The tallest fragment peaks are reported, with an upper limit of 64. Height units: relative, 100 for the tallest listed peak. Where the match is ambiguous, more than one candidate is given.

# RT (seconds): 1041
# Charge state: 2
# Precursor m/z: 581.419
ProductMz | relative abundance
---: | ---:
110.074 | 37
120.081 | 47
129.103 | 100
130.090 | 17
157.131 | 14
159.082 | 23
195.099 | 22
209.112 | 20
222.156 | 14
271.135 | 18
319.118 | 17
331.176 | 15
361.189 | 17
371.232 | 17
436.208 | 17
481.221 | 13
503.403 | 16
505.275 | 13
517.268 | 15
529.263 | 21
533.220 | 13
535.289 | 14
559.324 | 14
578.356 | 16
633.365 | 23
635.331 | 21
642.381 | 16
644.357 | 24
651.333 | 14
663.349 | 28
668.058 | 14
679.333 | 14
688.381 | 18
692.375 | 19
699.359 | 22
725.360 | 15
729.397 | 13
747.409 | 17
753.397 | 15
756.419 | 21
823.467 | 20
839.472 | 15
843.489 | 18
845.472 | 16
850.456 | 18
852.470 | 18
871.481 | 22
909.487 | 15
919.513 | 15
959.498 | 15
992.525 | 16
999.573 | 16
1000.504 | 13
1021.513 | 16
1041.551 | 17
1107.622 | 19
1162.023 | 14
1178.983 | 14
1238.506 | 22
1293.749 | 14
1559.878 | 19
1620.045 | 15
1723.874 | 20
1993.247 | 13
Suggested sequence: no peptide assigned
Measured neutral mass: 1160.823 Da

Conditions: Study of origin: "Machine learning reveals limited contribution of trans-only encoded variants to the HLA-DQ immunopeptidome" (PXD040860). The sample was taken from Homo sapiens. Experimental condition: run type: fraction series; strain: IHW09052; material: HLA-homozygous B lymphoblastoid cells; medium: RPMI with 15% fetal bovine serum and sodium pyruvate; extract: HLA-DQ-bound peptides (SPVL3 antibody affinity eluate); fraction: RP-HPLC fraction 24. Keep in mind that nobody digested this sample with a protease before measuring it. What were the spectra measured on? TripleTOF 5600.